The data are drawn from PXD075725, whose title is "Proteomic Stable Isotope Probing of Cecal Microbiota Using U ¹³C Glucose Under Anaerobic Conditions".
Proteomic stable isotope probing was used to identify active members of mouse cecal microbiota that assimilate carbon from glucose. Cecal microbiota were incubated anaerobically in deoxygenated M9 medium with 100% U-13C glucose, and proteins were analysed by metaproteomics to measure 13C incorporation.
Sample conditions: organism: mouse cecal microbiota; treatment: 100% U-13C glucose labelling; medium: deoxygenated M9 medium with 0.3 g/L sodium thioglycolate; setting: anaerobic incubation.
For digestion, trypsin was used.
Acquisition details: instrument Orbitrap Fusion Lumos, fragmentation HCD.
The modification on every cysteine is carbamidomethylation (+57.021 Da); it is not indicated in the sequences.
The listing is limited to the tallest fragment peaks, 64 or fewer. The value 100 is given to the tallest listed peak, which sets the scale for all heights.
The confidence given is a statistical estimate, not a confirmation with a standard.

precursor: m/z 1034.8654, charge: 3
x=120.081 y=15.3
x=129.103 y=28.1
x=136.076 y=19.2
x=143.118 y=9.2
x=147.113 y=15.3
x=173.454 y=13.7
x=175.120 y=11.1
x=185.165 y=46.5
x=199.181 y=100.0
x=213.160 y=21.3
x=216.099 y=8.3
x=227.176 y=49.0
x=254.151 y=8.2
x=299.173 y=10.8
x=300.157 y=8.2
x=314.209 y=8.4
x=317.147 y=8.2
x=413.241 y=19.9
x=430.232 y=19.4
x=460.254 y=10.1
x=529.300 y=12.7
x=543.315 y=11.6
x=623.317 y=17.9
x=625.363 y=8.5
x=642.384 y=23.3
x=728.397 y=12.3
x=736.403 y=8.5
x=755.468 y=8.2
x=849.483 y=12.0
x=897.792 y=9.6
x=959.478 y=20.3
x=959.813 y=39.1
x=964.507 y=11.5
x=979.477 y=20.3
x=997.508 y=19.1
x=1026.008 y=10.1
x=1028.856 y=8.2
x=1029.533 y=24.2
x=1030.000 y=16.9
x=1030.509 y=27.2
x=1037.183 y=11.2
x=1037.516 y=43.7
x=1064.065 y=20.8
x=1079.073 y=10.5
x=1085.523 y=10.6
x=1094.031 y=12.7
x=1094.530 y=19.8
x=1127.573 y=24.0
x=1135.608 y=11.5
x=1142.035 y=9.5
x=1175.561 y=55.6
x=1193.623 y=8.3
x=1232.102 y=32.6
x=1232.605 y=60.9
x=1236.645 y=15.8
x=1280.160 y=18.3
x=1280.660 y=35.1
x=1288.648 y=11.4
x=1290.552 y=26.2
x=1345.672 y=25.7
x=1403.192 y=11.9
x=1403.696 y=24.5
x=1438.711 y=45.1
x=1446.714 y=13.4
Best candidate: LIADMSSDIFSRPVDISKYDLIYGGAQK (confidence 0.99)
Mods: none
Molecular formula: C139H220N34O44S
Theoretical neutral mass: 3101.5743 Da
Precursor mass error: +0.0 ppm
Matched intensity: 47%
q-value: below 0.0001
Observed mass: 3101.574 Da
Order not fixed by the main ion series: S7-D8, F10-D15, I16-K18, G24-Q27
Identified fragments:
199.181	a2
227.176	b2
1438.711	y26^2
959.813	y26^3 13C
1280.660	y23^2 13C
129.103	y1-H2O
1345.672	y24^2
1403.696	y25^2 13C
1127.573	y10
959.478	y26^3
413.241	b4
136.076	immonium Y
1280.160	y23^2
623.317	y6
1236.645	y22^2
147.113	y1
120.081	immonium F
728.397	y13^2
849.483	y8
1403.192	y25^2
964.507	y9
1135.608	y20^2
1079.073	y19^2
460.254	y5
736.403	y7
300.157	IAD internal
1028.856	p-H2O^3